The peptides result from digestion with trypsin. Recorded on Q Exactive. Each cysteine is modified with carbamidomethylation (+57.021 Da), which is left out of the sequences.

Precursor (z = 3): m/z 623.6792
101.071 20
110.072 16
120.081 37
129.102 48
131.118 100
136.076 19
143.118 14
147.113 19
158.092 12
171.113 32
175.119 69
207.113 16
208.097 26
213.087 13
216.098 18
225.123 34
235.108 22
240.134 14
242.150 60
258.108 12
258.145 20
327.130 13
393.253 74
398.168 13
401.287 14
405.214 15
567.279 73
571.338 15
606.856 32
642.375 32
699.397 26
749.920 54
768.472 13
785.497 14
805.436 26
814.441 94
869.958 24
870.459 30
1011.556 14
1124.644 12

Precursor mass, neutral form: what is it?
From (m/z − 1.00728) × 3 we get 1868.016 Da.

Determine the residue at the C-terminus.
Arginine (R)

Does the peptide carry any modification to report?
None.

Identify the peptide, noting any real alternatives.
LQETNAALQDVRELLR (0.99)

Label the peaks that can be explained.
immonium Q 101.071, y1-NH3 158.092, y1 175.119, int. TN 216.098, b2-NH3 225.123, b2 242.150, int. QE 258.108, y6^2 393.253, y3 401.287, y9^2 571.338, y10^2 606.856, y11^2 642.375, y12^2 699.397, y13^2 749.920, y6-NH3 768.472, y6 785.497, y14-H2O^2 805.436, y14^2 814.441, y15-NH3^2 869.958, y15-NH3^2+i 870.459, y8-NH3 1011.556, y9-NH3 1124.644

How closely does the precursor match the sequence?
Computed m/z 623.6778, giving +2.2 ppm error.

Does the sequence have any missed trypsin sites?
Cleavage did not occur after R12; the total is 1.

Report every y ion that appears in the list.
y1, y3, y6, y9, y10, y11, y12, y13 and y14.